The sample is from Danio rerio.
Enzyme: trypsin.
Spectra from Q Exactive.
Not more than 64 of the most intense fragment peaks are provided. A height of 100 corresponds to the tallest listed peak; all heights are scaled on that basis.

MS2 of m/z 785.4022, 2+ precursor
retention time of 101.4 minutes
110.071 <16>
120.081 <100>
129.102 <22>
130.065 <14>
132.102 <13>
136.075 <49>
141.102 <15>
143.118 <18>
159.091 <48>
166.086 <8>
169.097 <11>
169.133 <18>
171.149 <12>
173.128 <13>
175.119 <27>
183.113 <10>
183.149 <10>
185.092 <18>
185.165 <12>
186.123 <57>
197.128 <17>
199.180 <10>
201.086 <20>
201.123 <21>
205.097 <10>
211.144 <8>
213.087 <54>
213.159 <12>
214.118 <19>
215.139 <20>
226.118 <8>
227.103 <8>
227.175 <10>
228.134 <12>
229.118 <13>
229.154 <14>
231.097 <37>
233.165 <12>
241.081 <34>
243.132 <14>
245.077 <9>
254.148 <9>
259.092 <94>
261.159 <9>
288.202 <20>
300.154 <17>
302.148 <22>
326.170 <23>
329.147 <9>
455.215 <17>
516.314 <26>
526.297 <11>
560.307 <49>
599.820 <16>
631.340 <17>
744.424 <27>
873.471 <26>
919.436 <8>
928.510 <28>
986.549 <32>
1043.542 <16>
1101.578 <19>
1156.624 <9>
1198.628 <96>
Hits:
1) EEIPDLELDVELR (confidence 0.99)
Molecular formula: C68H112N16O26
Monoisotopic mass: 1568.7934 Da
Error: -2.2 ppm
Protein match: Titin isoform X1 (ttn.1, A0AC58GHJ4)
Taxon: Danio rerio
Neutral mass: 1568.790 Da
Matched peaks:
m/z 175.12: y1
m/z 231.10: a2
m/z 241.08: b2-H2O
m/z 259.09: b2
m/z 288.20: y2
m/z 326.17: internal-IPD
m/z 455.22: internal-EIPD
m/z 516.31: y4
m/z 599.82: y10(2+)
m/z 631.34: y5
m/z 744.42: y6
m/z 873.47: y7
m/z 986.55: y8
m/z 1101.58: y9
m/z 1198.63: y10